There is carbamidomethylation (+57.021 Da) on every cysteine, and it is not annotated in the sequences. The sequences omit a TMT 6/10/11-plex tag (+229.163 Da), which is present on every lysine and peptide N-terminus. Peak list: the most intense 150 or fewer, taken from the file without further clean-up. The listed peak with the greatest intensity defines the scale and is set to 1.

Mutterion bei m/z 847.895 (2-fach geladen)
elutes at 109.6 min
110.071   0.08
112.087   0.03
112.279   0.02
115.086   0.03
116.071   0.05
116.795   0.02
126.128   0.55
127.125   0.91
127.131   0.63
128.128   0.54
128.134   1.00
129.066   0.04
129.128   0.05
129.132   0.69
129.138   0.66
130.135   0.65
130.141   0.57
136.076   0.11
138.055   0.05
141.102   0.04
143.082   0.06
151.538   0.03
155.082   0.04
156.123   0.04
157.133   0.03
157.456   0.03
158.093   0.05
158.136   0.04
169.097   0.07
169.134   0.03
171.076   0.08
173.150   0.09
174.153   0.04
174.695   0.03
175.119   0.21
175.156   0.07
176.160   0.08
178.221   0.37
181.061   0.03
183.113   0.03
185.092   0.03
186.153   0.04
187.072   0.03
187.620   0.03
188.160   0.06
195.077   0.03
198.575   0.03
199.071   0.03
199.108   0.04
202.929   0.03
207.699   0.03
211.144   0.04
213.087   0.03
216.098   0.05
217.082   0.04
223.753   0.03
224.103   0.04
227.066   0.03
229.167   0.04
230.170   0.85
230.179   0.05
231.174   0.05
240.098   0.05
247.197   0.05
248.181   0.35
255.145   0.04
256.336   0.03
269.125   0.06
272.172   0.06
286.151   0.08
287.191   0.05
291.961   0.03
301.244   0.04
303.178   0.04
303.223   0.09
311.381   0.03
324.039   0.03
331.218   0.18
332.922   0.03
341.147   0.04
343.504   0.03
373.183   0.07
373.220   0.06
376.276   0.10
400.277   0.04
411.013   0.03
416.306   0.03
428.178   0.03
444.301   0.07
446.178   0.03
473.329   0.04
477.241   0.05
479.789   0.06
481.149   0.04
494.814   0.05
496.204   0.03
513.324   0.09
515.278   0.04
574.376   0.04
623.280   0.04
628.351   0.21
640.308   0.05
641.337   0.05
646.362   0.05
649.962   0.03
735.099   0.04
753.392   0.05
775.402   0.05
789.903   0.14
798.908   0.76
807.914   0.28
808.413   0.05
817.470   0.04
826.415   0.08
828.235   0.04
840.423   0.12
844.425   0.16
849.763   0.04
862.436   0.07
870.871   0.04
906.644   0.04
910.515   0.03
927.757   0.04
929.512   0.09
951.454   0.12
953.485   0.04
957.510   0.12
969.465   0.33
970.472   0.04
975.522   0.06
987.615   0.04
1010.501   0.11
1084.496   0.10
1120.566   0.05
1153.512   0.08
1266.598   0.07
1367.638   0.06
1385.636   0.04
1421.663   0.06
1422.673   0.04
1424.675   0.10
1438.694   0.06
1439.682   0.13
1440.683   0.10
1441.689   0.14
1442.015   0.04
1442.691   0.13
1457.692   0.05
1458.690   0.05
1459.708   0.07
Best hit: TLS(+79.97)DESIYSSQR
Estimated confidence: 0.95
PTMs: phosphorylation on S3 | Matched intensity: 63% | Cleavages seen: 10 of 11 | Protein match: Signal-induced proliferation-associated 1-like protein 1 (Sipa1l1, Q8C0T5) | Location: 1562-1573 | Neutral mass: 1693.775 Da | Order taken from the database: none
Identified fragments:
m/z 112.087: imm R-NH3
m/z 126.128: reporter ion
m/z 127.125: reporter ion
m/z 127.131: reporter ion
m/z 128.128: reporter ion
m/z 128.134: reporter ion
m/z 129.128: reporter ion
m/z 129.132: reporter ion
m/z 129.138: reporter ion
m/z 130.135: reporter ion
m/z 130.141: reporter ion
m/z 136.076: imm Y
m/z 158.093: y1-NH3
m/z 175.119: y1
m/z 230.170: cleaved tag
m/z 231.174: cleaved tag M+1
m/z 286.151: y2-NH3
m/z 303.178: y2
m/z 303.223: a1
m/z 331.218: b1
m/z 373.183: y3-NH3
m/z 416.306: a2
m/z 444.301: b2
m/z 477.241: y4
m/z 513.324: b3-H3PO4
m/z 623.280: y5-NH3
m/z 628.351: b4-H3PO4
m/z 640.308: y5
m/z 753.392: y6
m/z 798.908: parent-H3PO4(2+)
m/z 840.423: y7
m/z 844.425: b6-H3PO4
m/z 951.454: y8-H2O
m/z 957.510: b7-H3PO4
m/z 969.465: y8
m/z 970.472: y8 M+1
m/z 1084.496: y9
m/z 1120.566: b8-H3PO4
m/z 1153.512: y10-H3PO4
m/z 1266.598: y11-H3PO4

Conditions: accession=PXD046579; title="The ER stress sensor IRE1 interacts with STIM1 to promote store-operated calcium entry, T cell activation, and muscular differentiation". Organism of origin: Mus musculus. Conditions of this sample: strain: mouse embryonic fibroblasts; material: cells; medium: 25 mM glucose medium; extract: Fe-NTA phosphopeptide enrichment; mixed genotypes: IRE1 knockout and IRE1 knockout with IRE1-HA re-expression. Peptides were produced with trypsin as the protease. The fragmentation method was HCD, and the measurements were made on Orbitrap Fusion Lumos.